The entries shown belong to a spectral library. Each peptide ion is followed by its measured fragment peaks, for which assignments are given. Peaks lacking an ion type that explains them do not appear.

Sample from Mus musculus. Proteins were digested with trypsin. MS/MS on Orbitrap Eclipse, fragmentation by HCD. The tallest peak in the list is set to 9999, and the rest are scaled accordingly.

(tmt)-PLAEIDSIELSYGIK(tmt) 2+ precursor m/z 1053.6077
136.0756 , 399 (Imm-Y)
173.1282 , 203 (internal SI-CO)
201.1232 , 211 (internal SI)
230.1699 , 9999 (cleaved tag)
243.1336 , 240 (internal EI)
312.1549 , 218 (internal SIE-H2O)
327.2227 , 375 (b1)
330.1657 , 257 (internal SIE)
376.2755 , 4458 (y1)
412.3118 , 2502 (a2)
440.3066 , 3674 (b2)
445.1924 , 335 (internal EIDS)
483.3489 , 704 (a3)
489.3593 , 915 (y2)
511.3437 , 2951 (b3)
546.3808 , 2512 (y3)
612.3915 , 1004 (a4)
640.3863 , 4314 (b4)
709.4439 , 1504 (y4)
725.4750 , 328 (a5)
753.4700 , 892 (b5)
796.4756 , 1415 (y5)
868.4966 , 3259 (b6)
909.5590 , 693 (y6)
927.5329 , 245 (a7)
937.5178 , 633 (b7-H2O)
955.5284 , 1994 (b7)
1038.6014 , 746 (y7)
1045.1014 , 225 (precursor-NH3++)
1050.6018 , 520 (b8-H2O)
1068.6128 , 705 (b8)
1069.6147 , 776 (b8 iso1)
1197.6537 , 1246 (b9)
1238.7167 , 671 (y9)
1239.7195 , 673 (y9 iso1)
1310.7378 , 337 (b10)
1353.7429 , 362 (y10)
1354.7467 , 460 (y10 iso1)
How sure: 99%

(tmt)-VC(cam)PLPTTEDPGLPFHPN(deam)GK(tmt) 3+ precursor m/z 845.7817
110.0714 , 6059 (Imm-H)
155.0815 , 1218 (internal PG)
171.1128 , 334 (internal GL)
181.0971 , 382 (internal PT-H2O)
183.1491 , 403 (internal PL-CO)
185.0920 , 351 (internal DP-CO)
199.1077 , 459 (internal PT)
211.1441 , 320 (internal PL)
213.0869 , 526 (internal DP)
230.1701 , 6376 (cleaved tag)
235.1189 , 826 (internal HP)
257.1397 , 495 (internal FH-CO)
268.1656 , 670 (internal PGL)
270.1085 , 547 (internal DPG)
285.1346 , 562 (internal FH)
301.2437 , 1916 (a1)
323.1921 , 735 (y4++)
329.2387 , 2697 (b1)
346.1246 , 389 (internal TED)
365.2184 , 281 (internal PGLP)
371.1748 , 973 (internal C(cam)PL)
376.2759 , 1365 (y1)
382.1874 , 1594 (internal PFH)
391.7215 , 398 (y5++)
433.2972 , 9999 (y2)
461.2745 , 1106 (a2)
489.2693 , 4658 (b2)
513.7823 , 340 (y7++)
530.3140 , 282 (y3-H2O)
531.2977 , 504 (y3-NH3)
544.2249 , 1680 (internal PTTED)
548.3241 , 4055 (y3)
586.3223 , 1059 (b3)
627.3665 , 787 (y4-H2O)
645.3769 , 9140 (y4)
649.3456 , 616 (internal PGLPFH)
671.4114 , 3010 (a4)
699.4060 , 5917 (b4)
897.5060 , 634 (b6)
998.5533 , 379 (b7)
1026.5564 , 605 (y7)
1127.5962 , 565 (b8)
1242.6222 , 2529 (b9)
1396.6958 , 576 (b11)
1397.6980 , 584 (b11 iso1)
How sure: 99%

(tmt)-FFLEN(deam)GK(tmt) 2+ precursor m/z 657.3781
120.0807 , 1405 (Imm-F)
230.1699 , 9999 (cleaved tag)
349.2433 , 1836 (a1)
376.2753 , 2203 (y1)
377.2382 , 3083 (b1)
433.2967 , 7675 (y2)
496.3117 , 898 (a2)
524.3064 , 2263 (b2)
531.2958 , 258 (y3-NH3)
548.3234 , 2221 (y3)
609.3956 , 644 (a3)
637.3901 , 1424 (b3)
659.3557 , 224 (y4-H2O)
677.3660 , 978 (y4)
738.4368 , 420 (a4)
766.4321 , 1234 (b4)
790.4502 , 760 (y5)
881.4590 , 2573 (b5)
937.5172 , 1063 (y6)
How sure: 99%

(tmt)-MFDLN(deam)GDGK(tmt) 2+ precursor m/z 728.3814
120.0807 , 761 (Imm-F)
230.1700 , 9999 (cleaved tag)
333.2155 , 1058 (a1)
361.2105 , 1454 (b1)
376.2756 , 1863 (y1)
433.2970 , 3305 (y2)
480.2840 , 241 (a2)
508.2789 , 589 (b2)
548.3234 , 281 (y3)
605.3453 , 1732 (y4)
623.3058 , 2912 (b3)
720.3719 , 595 (y5)
736.3895 , 332 (b4)
833.4562 , 833 (y6)
851.4160 , 1629 (b5)
948.4824 , 308 (y7)
1023.4640 , 1248 (b7)
1095.5505 , 558 (y8)
How sure: 99%

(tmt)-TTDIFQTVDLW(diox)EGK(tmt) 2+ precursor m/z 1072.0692
120.0807 , 759 (Imm-F)
173.1283 , 274 (internal TV-CO)
201.1232 , 552 (internal TV)
229.1181 , 330 (internal DI)
230.1699 , 9770 (cleaved tag)
276.1340 , 471 (internal FQ)
303.2227 , 924 (a1)
316.1501 , 342 (internal TVD)
330.1656 , 261 (internal TDI)
331.2176 , 1451 (b1)
376.2754 , 2397 (y1)
404.2704 , 363 (a2)
432.2652 , 732 (b2)
433.2968 , 2580 (y2)
529.2819 , 391 (b3-H2O)
544.3288 , 545 (y3-H2O)
547.2918 , 9999 (b3)
562.3392 , 2462 (y3)
632.3813 , 413 (a4)
660.3760 , 2256 (b4)
762.3973 , 261 (y4-H2O)
779.4493 , 559 (a5)
780.4070 , 585 (y4)
807.4441 , 1544 (b5)
893.4915 , 745 (y5)
907.5070 , 374 (a6)
935.5018 , 978 (b6)
1008.5210 , 314 (y6)
1009.5229 , 316 (y6 iso1)
1018.5383 , 422 (b7-H2O)
1036.5488 , 384 (b7)
1037.5530 , 403 (b7 iso1)
1250.6439 , 903 (b9)
1251.6461 , 1258 (b9 iso1)
How sure: 90%